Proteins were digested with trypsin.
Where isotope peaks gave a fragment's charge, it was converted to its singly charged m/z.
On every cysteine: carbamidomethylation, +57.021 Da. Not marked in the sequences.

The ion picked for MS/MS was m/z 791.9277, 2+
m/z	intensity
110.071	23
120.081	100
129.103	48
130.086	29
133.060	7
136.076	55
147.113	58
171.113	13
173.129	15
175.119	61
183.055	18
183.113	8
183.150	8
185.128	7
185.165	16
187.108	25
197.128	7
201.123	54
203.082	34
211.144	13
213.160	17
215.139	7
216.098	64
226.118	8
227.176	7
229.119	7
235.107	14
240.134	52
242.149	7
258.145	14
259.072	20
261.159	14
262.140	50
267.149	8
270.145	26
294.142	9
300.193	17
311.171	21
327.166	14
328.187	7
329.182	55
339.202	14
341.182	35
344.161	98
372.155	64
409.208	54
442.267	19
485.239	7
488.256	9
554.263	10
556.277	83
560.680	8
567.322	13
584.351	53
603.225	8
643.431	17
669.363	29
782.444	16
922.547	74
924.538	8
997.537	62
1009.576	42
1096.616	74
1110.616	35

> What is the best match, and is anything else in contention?
GSLSQLSQLLFFDK
Confidence: almost certain

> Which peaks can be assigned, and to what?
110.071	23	?
120.081	100	imm(F)
129.103	48	y1-H2O
130.086	29	y1-NH3
133.060	7	?
136.076	55	?
147.113	58	y1
171.113	13	?
173.129	15	?
175.119	61	?
183.055	18	?
183.113	8	?
183.150	8	?
185.128	7	?
185.165	16	?
187.108	25	?
197.128	7	?
201.123	54	?
203.082	34	?
211.144	13	?
213.160	17	?
215.139	7	?
216.098	64	?
226.118	8	?
227.176	7	?
229.119	7	?
235.107	14	?
240.134	52	b3-H2O
242.149	7	?
258.145	14	b3
259.072	20	?
261.159	14	?
262.140	50	y2
267.149	8	?
270.145	26	?
294.142	9	?
300.193	17	?
311.171	21	internal-LSQ-H2O
327.166	14	b4-H2O
328.187	7	?
329.182	55	internal-LSQ
339.202	14	?
341.182	35	?
344.161	98	?
372.155	64	?
409.208	54	y3
442.267	19	internal-LSQL
485.239	7	?
488.256	9	?
554.263	10	?
556.277	83	y4
560.680	8	?
567.322	13	?
584.351	53	?
603.225	8	?
643.431	17	?
669.363	29	y5
782.444	16	y6
922.547	74	?
924.538	8	?
997.537	62	y8
1009.576	42	b10-H2O
1096.616	74	?
1110.616	35	y9

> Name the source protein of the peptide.
Protein son of sevenless isoform X1 (LOC118280194, A0A9R0E3J2, Spodoptera frugiperda), residues 1176 to 1189.